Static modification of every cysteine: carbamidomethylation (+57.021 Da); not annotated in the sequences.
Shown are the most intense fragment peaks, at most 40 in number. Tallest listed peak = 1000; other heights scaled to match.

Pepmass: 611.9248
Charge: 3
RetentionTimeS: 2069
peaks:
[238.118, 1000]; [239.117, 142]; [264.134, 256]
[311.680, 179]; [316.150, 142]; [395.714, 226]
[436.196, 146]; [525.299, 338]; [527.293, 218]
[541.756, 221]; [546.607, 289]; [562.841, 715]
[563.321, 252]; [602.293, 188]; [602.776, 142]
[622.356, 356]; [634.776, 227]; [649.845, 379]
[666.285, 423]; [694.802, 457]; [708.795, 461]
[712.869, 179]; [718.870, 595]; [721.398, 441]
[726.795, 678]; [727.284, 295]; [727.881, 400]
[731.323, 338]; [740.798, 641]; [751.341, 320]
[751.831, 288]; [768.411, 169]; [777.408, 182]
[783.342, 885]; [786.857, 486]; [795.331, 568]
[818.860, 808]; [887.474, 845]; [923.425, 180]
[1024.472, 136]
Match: VALS[+79.9663]DDETKETENM[+15.9949]R
Probability correct: 99%
Mods: phosphorylation on S4 and oxidation on M14
Chemical formula: C69H117N20O34PS
Monoisotopic mass: 1832.7499 Da
Precursor error: +1.4 ppm
Explained intensity: 29%
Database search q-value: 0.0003
From protein: DNA polymerase delta subunit 3 (POLD3, Q15054)
Residues: 304-318
What each peak is:
| m/z | ion |
|---|---|
| 436.196 | y3 |
| 602.293 | y5-CH4SO |
| 602.776 | y10-CH4SO^2 |
| 634.776 | y10^2 |
| 666.285 | y5 |
| 726.795 | y12-H3PO4^2 |
| 783.342 | y13-H3PO4^2 |
| 795.331 | y6 |
| 818.860 | y14-H3PO4^2 |
| 923.425 | y7 |
| 1024.472 | y8 |

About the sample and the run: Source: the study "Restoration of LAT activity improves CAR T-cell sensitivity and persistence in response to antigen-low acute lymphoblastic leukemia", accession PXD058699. Source species: Homo sapiens. The sample: strain: Jurkat (CD22BBz CAR clone) co-incubated with NALM6; material: cells; time: 15 min co-incubation; extract: phosphopeptides (TiO2 and Fe-NTA enrichment); fraction: high pH fraction 5. Digested with trypsin. Instrument = Q Exactive HF-X; fragmentation = HCD.